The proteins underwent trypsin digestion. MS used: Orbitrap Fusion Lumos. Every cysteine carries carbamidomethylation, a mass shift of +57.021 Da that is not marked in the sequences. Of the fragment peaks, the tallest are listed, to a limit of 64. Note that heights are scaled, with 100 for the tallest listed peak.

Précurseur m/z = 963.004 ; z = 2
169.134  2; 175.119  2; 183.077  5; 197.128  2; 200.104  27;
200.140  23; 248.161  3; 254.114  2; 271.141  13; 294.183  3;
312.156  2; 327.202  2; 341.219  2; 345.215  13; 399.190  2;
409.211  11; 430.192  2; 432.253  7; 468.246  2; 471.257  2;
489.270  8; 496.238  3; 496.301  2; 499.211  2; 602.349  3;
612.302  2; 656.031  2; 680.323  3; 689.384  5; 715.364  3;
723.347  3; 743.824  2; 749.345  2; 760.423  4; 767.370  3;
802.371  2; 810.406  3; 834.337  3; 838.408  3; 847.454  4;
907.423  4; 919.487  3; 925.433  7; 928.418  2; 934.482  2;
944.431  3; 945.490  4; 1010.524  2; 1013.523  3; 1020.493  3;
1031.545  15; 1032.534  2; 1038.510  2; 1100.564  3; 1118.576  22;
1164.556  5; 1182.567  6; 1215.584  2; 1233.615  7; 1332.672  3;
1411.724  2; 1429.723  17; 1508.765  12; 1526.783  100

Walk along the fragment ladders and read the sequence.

The precursor's neutral mass is 1923.993 Da, given m/z 963.004 and charge 2+.

From a start of water plus a proton (19.018), the y ions read from the C-terminal end:
y2 248.161: +229.143 = a gap that fits K + T (order open)
y3 345.215: +97.054 = P
y4 432.253: +87.038 = S
y5 489.270: +57.017 = G
y6 602.349: +113.079 = L/I
y7 689.384: +87.035 = S
y8 760.423: +71.039 = A
y9 847.454: +87.031 = S
y10 934.482: +87.028 = S
y11 1031.545: +97.063 = P
y12 1118.576: +87.031 = S
y13 1233.615: +115.039 = D
y14 1332.672: +99.057 = V
y15 1429.723: +97.051 = P
y16 1526.783: +97.060 = P
Delta (MH+ - last y): 398.22 = residues not identified by this step

b series, N-terminal residue first, counted from a proton (1.007):
b2 200.104: +199.097 = a gap that fits A + Q (order open)
b3 271.141: +71.037 = A

Joining the ladders at b 271.141 and y 1526.783: 128.08 = K

These singly charged ions give only part of the sequence: <199.097>AKPPVDSPSSASLGSP<229.143>. Read L as L or I.

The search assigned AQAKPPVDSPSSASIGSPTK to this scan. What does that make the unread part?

199.097 Da is AQ, whose residues add up to 199.096.
229.143 Da is TK, whose residues add up to 229.143.
Total: 1923.990 Da calculated, 1923.993 Da from the precursor.

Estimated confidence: very high
Fragment matches: {"internal PV-28": 169.134, "b2-17": 183.077, "internal PV": 197.128, "b2": 200.104, "internal AK": 200.140, "y2": 248.161, "b3-17": 254.114, "b3": 271.141, "internal PPV": 294.183, "internal PVD": 312.156, "y3-18": 327.202, "y3": 345.215, "internal PVDS": 399.190, "internal PPVD": 409.211, "internal PSSAS": 430.192, "y4": 432.253, "y5-18": 471.257, "y5": 489.270, "y6": 602.349, "y7": 689.384, "y15^2": 715.364, "y8": 760.423, "y9": 847.454, "y10": 934.482, "y11-18": 1013.523, "y11": 1031.545, "y12-18": 1100.564, "y12": 1118.576, "y13-18": 1215.584, "y13": 1233.615, "y14": 1332.672, "y15-18": 1411.724, "y15": 1429.723, "y16-18": 1508.765, "y16": 1526.783}